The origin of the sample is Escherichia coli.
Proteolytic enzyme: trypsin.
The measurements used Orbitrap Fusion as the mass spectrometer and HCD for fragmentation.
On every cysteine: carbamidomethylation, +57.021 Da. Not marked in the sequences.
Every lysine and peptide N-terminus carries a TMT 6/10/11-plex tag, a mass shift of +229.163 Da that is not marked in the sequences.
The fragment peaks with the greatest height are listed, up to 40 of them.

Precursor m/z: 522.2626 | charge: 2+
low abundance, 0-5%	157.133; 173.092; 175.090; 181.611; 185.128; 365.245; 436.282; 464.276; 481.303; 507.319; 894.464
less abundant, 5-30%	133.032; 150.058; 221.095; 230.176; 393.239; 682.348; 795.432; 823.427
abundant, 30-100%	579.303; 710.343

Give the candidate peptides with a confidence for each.
YADMLAM (99%)

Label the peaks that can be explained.
150.058	y1
157.133	int(LA-CO)
185.128	int(LA)
221.095	y2
365.245	a1
393.239	b1
436.282	a2
464.276	b2
579.303	b3
682.348	a4
710.343	b4
795.432	a5
823.427	b5
894.464	b6

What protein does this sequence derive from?
Tryptophanase (tnaA, Q8XB34), residues 260 to 266.

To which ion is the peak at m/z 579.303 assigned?
The annotation at m/z 579.303 is b3, which stands for the first 3 residues (YAD), charge 1+.

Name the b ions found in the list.
b1, b2, b3, b4, b5 and b6.

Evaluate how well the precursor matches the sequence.
The error is +7.3 ppm, given a calculated m/z of 522.2588.